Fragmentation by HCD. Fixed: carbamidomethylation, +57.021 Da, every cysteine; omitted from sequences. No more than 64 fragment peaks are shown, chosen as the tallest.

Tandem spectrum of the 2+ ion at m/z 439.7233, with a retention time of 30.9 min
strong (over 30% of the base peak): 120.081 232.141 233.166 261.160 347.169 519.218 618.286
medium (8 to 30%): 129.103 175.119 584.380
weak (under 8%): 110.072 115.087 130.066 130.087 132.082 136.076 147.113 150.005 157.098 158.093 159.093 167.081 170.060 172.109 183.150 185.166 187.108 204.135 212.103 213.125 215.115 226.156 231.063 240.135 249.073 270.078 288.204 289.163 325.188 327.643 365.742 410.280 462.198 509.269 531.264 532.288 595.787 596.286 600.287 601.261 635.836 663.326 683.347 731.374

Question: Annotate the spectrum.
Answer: 175.119 [y1 +R] | 232.141 [y2 +G] | 347.169 [y3 +D] | 462.198 [y4 +D] | 519.218 [y5 +G] | 618.286 [y6 +V] | 731.374 [y7 +L] | 261.160 [b2 +FL] | 158.093 [y1-NH3] | 215.115 [y2-NH3] | 601.261 [y6-NH3] | 233.166 [a2] | 129.103 [int VG-CO] | 157.098 [int VG] | 231.063 [int DD] | 120.081 [immonium F]

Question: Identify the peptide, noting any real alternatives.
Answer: {"FLVGDDGR": "99%"}